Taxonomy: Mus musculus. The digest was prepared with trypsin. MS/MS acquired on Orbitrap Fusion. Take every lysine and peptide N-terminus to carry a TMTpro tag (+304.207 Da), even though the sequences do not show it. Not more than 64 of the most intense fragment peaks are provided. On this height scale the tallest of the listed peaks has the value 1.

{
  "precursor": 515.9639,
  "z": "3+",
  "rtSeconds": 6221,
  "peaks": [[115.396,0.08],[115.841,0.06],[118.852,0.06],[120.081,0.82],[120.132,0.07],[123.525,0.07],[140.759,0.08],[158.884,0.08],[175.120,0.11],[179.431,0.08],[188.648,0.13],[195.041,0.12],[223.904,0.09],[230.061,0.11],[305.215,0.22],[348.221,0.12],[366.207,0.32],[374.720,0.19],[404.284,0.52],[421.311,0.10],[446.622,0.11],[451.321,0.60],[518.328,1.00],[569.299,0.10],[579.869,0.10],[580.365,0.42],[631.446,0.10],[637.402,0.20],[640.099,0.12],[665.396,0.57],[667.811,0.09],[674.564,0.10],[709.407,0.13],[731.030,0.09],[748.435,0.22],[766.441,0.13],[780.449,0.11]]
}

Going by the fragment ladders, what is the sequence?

The precursor is at m/z 515.9639, its charge is 3+, and its neutral mass is 1544.870 Da.

y fragments, read from the C-terminus, starting with one water and one proton (19.018):
y1 451.321: +432.303 = K(+304.21)
y2 580.365: +129.044 = E
y3 709.407: +129.042 = E
y4 780.449: +71.042 = A
The gap from the last y ion to the whole peptide (MH+) is 765.43, which corresponds to a stretch that the mass alone does not identify

b ladder from the N-terminus, baseline proton = 1.007:
b1 404.284: +403.277 = V with the terminal +304.21
b2 518.328: +114.044 = N
b3 665.396: +147.068 = F
b4 766.441: +101.045 = T

The peptide in the match is VNFTAEEK, at 1544.870 Da by calculation.

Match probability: 99%
Fragment assignments:
b2 518.328
immonium F 120.081
y1 451.321
b3 665.396
b1 404.284
y2 580.365
cleaved tag 305.215
b4-H2O 748.435
a3 637.402
y3 709.407
b4 766.441
y4 780.449